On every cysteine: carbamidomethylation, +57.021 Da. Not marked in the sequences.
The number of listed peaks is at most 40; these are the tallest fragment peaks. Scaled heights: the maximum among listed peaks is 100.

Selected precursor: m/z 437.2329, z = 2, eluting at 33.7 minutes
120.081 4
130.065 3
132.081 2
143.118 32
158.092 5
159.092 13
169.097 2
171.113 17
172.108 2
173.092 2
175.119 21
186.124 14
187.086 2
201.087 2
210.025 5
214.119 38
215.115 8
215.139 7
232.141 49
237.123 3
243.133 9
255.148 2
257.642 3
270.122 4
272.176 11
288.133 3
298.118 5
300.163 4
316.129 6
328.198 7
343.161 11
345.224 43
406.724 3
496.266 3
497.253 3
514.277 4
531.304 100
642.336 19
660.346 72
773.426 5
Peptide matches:
- [+43.0058]-GLEWIGR - 0.80
- [+43.0058]-GLEWLGR - 0.10
Labelled peaks for the leading candidate:
y4+: 531.304
y5+: 660.346
y2+: 232.141
y3+: 345.224
b2+: 214.119
internal-IG-CO: 143.118
y1+: 175.119
internal-IG: 171.113
a2+: 186.124
immonium W: 159.092
b3+: 343.161
internal-LE: 243.133
y2-NH3+: 215.115
y3-NH3+: 328.198
internal-LE-CO: 215.139
internal-EW: 316.129
y1-NH3+: 158.092
internal-EW-H2O: 298.118
y6+: 773.426
y4-NH3+: 514.277
internal-EW-CO: 288.133
y4-NH3++: 257.642

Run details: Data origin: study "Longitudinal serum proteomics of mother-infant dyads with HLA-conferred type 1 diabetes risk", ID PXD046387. Sample source (organism): Homo sapiens. Sample conditions: material: serum; clinical group: HLA-conferred type 1 diabetes risk; time: time of delivery. Digestion enzyme: trypsin. Fragment spectra were generated by HCD and measured on Q Exactive HF.